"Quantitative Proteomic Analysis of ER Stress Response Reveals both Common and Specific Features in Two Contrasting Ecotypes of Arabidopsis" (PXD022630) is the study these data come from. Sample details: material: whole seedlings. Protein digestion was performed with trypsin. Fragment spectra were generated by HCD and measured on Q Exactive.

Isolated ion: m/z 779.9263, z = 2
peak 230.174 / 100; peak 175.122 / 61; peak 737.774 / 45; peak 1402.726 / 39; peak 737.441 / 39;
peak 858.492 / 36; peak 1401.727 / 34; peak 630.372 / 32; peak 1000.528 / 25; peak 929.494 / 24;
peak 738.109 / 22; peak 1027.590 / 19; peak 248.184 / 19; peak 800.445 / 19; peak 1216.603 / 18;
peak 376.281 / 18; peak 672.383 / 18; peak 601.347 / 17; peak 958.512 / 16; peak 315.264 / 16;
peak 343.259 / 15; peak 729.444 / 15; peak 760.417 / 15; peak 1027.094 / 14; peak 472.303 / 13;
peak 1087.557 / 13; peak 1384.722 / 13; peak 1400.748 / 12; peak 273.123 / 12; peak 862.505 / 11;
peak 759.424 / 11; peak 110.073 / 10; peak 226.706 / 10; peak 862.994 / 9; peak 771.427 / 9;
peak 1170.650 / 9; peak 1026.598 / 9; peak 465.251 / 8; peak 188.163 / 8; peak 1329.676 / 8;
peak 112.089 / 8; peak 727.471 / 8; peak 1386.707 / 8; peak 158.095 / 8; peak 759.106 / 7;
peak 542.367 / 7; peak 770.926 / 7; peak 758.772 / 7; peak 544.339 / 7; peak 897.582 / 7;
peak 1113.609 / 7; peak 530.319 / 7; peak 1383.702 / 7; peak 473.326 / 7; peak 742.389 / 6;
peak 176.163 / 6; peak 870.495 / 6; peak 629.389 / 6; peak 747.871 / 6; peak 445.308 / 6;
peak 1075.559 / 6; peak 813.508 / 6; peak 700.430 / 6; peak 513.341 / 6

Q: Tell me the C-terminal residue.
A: Residue: arginine (R).

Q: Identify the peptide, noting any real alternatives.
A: (tmt)-LEEAQEALGVDR - very strong

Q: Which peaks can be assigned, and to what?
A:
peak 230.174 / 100 cleaved tag; peak 175.122 / 61 y1; peak 737.774 / 45 ?; peak 1402.726 / 39 ?; peak 737.441 / 39 ?;
peak 858.492 / 36 ?; peak 1401.727 / 34 ?; peak 630.372 / 32 y6; peak 1000.528 / 25 b7; peak 929.494 / 24 b6;
peak 738.109 / 22 ?; peak 1027.590 / 19 ?; peak 248.184 / 19 ?; peak 800.445 / 19 b5; peak 1216.603 / 18 y11;
peak 376.281 / 18 ?; peak 672.383 / 18 b4; peak 601.347 / 17 b3; peak 958.512 / 16 y9; peak 315.264 / 16 a1;
peak 343.259 / 15 b1; peak 729.444 / 15 ?; peak 760.417 / 15 ?; peak 1027.094 / 14 ?; peak 472.303 / 13 b2;
peak 1087.557 / 13 y10; peak 1384.722 / 13 b11; peak 1400.748 / 12 ?; peak 273.123 / 12 y2-NH3; peak 862.505 / 11 ?;
peak 759.424 / 11 y7; peak 110.073 / 10 ?; peak 226.706 / 10 ?; peak 862.994 / 9 ?; peak 771.427 / 9 p-NH3++;
peak 1170.650 / 9 b9; peak 1026.598 / 9 ?; peak 465.251 / 8 ?; peak 188.163 / 8 ?; peak 1329.676 / 8 ?;
peak 112.089 / 8 imm R-NH3; peak 727.471 / 8 ?; peak 1386.707 / 8 ?; peak 158.095 / 8 y1-NH3; peak 759.106 / 7 ?;
peak 542.367 / 7 ?; peak 770.926 / 7 p-H2O++; peak 758.772 / 7 ?; peak 544.339 / 7 ?; peak 897.582 / 7 ?;
peak 1113.609 / 7 b8; peak 530.319 / 7 ?; peak 1383.702 / 7 ?; peak 473.326 / 7 ?; peak 742.389 / 6 y7-NH3;
peak 176.163 / 6 ?; peak 870.495 / 6 ?; peak 629.389 / 6 ?; peak 747.871 / 6 ?; peak 445.308 / 6 ?;
peak 1075.559 / 6 ?; peak 813.508 / 6 ?; peak 700.430 / 6 ?; peak 513.341 / 6 ?

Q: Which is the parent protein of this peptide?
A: ATP-dependent zinc metalloprotease FTSH 3, mitochondrial (FTSH3, Q84WU8), residues 234 to 245; number of other genes with the same peptide: 1.

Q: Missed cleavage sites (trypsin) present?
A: No.

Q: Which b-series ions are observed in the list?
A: b1, b2, b3, b4, b5, b6, b7, b8, b9 and b11.